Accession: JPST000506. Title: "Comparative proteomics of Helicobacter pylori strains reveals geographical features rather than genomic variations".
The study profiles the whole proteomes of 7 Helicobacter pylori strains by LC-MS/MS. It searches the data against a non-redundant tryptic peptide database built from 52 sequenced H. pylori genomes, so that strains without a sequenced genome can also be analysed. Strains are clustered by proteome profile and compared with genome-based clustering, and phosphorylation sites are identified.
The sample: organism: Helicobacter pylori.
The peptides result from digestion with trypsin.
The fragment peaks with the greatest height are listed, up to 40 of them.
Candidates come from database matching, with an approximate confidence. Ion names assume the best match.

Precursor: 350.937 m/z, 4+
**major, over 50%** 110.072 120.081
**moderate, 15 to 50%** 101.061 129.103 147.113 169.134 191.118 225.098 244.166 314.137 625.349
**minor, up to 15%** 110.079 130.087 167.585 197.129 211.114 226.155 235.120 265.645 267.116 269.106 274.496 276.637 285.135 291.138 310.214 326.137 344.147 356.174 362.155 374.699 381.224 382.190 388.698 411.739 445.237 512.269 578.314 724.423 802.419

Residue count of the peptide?
12 residues in total.

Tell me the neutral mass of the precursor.
1399.719 Da [(m/z − 1.00728) × 4].

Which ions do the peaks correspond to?
ion	m/z
y1	147.11
y2	244.17
y3	381.22
y3++	191.12
y4	512.27
y5	625.35
y6	724.42
y7+++	274.50
b3	356.17
b7++	388.70
b8++	445.24
y1-H2O	129.10
y1-NH3	130.09
y2-H2O	226.16
int(PV-CO)	169.13
int(PV)	197.13
int(HS)	225.10
int(HP)	235.12
int(MH)	269.11
int(FH)	285.14
int(PVL)	310.21
int(LMH)	382.19
int(PVLMH)	578.31
imm(H)	110.07
imm(F)	120.08

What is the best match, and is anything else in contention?
AFHSHPVLMHPK
Match probability: 99%